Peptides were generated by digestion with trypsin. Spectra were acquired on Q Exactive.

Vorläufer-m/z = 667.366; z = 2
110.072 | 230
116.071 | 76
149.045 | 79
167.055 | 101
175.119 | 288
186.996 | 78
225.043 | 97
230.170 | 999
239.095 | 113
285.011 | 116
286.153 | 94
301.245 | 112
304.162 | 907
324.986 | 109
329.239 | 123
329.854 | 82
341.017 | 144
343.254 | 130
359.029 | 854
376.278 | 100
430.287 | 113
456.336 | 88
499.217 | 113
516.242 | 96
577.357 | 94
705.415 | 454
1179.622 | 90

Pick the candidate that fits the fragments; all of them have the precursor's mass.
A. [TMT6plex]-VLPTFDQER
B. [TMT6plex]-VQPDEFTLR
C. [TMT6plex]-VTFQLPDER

(C)
b and y ions with a match: 3 for A, 2 for B and 7 for C.

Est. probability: 99%
Peak assignments: y1 at 175.119 | intact tag at 230.170 | y2-H2O at 286.153 | a1 at 301.245 | y2 at 304.162 | b1 at 329.239 | b2 at 430.287 | y4-NH3 at 499.217 | y4 at 516.242 | b3 at 577.357 | b4 at 705.415